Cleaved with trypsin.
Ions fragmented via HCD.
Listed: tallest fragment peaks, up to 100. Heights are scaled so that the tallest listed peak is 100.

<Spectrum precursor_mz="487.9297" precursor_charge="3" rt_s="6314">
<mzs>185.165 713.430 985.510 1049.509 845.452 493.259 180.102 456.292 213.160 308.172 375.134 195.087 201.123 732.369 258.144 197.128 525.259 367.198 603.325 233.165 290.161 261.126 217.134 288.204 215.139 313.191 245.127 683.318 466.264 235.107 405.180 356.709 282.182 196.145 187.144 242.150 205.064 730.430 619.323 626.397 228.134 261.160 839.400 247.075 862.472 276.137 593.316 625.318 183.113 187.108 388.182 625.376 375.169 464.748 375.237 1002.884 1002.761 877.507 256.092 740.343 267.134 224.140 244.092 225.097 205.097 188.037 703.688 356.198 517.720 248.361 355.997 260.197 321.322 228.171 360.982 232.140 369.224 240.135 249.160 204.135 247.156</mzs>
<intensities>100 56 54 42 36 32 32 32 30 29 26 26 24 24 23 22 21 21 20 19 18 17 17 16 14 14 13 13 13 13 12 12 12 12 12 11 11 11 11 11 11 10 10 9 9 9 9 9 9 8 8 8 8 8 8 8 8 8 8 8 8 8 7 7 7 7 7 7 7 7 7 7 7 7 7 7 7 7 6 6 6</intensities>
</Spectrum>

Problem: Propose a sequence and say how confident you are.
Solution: IVSIGM[Oxidation]IEHVGYK, 0.99

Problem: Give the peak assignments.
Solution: 367.20 is y3, 466.26 is y4, 603.33 is y5, 732.37 is y6, 845.45 is y7, 1049.51 is y9, 525.26 is y9++, 625.32 is y11++, 213.16 is b2, 985.51 is y9-CH4SO, 493.26 is y9-CH4SO++, 593.32 is y11-CH4SO++, 282.18 is b3-H2O, 185.17 is a2, 240.14 is SIG-H2O internal, 258.14 is SIG internal, 405.18 is SIGM[Oxidation] internal

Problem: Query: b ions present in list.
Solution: b2.

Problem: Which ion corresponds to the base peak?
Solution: That peak, m/z 185.165, is a2: the first 2 residues (IV), charge 1+, minus CO.

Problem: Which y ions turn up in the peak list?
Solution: y3, y4, y5, y6, y7, y9 and y11.